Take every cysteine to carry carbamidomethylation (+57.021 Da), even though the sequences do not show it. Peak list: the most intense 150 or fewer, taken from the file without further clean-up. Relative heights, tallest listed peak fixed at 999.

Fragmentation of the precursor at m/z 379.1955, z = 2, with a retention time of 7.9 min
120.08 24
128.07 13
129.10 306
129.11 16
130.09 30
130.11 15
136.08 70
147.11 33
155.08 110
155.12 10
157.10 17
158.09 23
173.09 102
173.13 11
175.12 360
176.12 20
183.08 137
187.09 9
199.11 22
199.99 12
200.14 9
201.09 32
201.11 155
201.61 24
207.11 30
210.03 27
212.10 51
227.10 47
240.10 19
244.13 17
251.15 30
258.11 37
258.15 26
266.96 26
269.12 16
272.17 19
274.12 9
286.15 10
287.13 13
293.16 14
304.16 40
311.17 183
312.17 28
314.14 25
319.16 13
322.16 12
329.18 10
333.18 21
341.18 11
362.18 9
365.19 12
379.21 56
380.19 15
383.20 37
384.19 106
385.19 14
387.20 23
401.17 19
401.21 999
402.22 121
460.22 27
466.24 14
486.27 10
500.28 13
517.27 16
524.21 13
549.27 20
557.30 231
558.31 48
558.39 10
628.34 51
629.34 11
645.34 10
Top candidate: AEGVEPR [0.70]; or EAGVEPR [0.25]
The order of two neighbouring residues is in doubt.
Labelled peaks, taking the likeliest candidate:
129.10	internal GV-CO
129.11	Imm-R
130.11	internal GV-CO iso1
157.10	internal GV
158.09	y1-NH3+
173.09	a2+
175.12	y1+
176.12	y1+ iso1
183.08	b2-H2O+
199.11	internal EP-CO
201.09	b2+
227.10	internal EP
240.10	b3-H2O+
258.11	b3+
272.17	y2+
383.20	y3-H2O+
384.19	y3-NH3+
385.19	y3-NH3+ iso1
401.21	y3+
402.22	y3+ iso1
500.28	y4+
557.30	y5+
558.31	y5+ iso1

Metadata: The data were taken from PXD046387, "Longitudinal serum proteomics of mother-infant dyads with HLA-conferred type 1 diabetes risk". Sample source (organism): Homo sapiens. The sample: material: serum; clinical group: HLA-conferred type 1 diabetes risk; time: time of delivery. enzyme=trypsin. Instrument: Q Exactive HF, HCD.